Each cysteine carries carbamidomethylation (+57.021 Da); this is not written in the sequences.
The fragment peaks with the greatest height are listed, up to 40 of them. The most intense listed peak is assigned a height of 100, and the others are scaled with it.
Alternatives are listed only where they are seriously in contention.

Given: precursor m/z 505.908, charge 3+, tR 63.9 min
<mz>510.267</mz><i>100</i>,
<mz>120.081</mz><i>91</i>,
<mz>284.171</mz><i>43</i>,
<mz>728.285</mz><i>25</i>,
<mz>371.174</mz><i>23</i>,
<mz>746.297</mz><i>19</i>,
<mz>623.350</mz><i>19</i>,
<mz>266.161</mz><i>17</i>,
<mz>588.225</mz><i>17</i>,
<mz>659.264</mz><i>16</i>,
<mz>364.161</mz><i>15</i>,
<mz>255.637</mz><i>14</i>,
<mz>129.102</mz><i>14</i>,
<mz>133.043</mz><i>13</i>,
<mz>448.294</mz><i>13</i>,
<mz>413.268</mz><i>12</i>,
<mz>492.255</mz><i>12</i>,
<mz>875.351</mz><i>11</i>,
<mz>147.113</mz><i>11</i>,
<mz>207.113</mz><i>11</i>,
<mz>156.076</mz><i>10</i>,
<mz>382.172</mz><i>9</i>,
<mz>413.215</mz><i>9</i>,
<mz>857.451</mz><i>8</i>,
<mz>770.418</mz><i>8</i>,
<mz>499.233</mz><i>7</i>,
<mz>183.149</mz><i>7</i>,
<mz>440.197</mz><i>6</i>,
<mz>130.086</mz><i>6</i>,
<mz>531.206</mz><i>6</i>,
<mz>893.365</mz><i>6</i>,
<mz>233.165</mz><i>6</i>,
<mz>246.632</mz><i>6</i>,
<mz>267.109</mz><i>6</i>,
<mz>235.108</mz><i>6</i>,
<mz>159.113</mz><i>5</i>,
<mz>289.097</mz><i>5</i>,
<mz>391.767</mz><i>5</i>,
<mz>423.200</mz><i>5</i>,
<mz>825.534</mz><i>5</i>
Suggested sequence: CPLCGASFLPEHK
Probability correct: 0.95
Modifications: only the fixed ones | Molecular formula: C66H102N18O19S2 | Theoretical neutral mass: 1514.7010 Da | Backbone bonds with an ion: 10 of 12 | Protein: Coatomer subunit alpha (LOC113495443, A0A7E5VNQ1) | Neutral mass: 1514.702 Da | Residues the ladder does not order: C1-L3
Identified fragments: 510.267 is y4, 120.081 is imm F, 284.171 is y2, 728.285 is b7-H2O, 371.174 is b3, 746.297 is b7, 623.350 is y5, 266.161 is y2-H2O, 588.225 is b5, 659.264 is b6, 364.161 is int PEH, 255.637 is y4 2+, 129.102 is y1-H2O, 133.043 is a1, 492.255 is y4-H2O, 875.351 is b8-H2O, 147.113 is y1, 207.113 is y3 2+, 413.215 is y3, 857.451 is y7, 770.418 is y6, 499.233 is int PLCGA, 130.086 is y1-NH3, 531.206 is b4, 893.365 is b8, 246.632 is y4-H2O 2+, 267.109 is int EH, 235.108 is int SF, 289.097 is int CGA

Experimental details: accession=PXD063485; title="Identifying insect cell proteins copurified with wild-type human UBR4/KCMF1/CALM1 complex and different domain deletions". Species: Trichoplusia ni. Proteolytic enzyme: trypsin. Mass spectrometer Orbitrap Exploris 480, fragmentation HCD.